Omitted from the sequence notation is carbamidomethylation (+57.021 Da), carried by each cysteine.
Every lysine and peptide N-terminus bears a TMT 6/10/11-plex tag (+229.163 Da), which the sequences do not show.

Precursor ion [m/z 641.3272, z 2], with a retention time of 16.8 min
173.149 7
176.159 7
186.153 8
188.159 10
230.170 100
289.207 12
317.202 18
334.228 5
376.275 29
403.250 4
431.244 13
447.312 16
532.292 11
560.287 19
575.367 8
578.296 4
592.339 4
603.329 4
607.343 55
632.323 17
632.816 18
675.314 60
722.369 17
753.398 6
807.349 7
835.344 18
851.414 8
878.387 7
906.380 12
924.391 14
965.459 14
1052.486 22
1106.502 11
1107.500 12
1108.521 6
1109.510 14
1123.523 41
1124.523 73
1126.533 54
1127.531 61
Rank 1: SNEDCAK
Certainty: firm
Runners-up: none found
Modifications: only the fixed ones
Elemental formula: C46[13C]8H90N12[15N]2O19S
Calculated monoisotopic mass: 1280.6436 Da
Intensity explained: 55%
Cleavages seen: 6 of 6
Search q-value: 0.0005
From protein: Rab GTPase-binding effector protein 2 (Rabep2, Q62835)
Order not shown by the fragments: none
Marked peaks: 230.170 [whole tag], 675.314 [b4], 607.343 [y3], 376.275 [y1], 560.287 [b3], 317.202 [b1], 632.816 [precursor-NH3++], 835.344 [b5], 632.323 [precursor-H2O++], 722.369 [y4], 447.312 [y2], 965.459 [y6], 431.244 [b2], 906.380 [b6], 289.207 [a1], 532.292 [a3], 851.414 [y5], 807.349 [a5], 878.387 [a6], 403.250 [a2]

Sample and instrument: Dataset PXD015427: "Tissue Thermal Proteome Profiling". The sample was taken from Rattus norvegicus. Proteins were digested with trypsin. Which instrument and fragmentation? Q Exactive and HCD.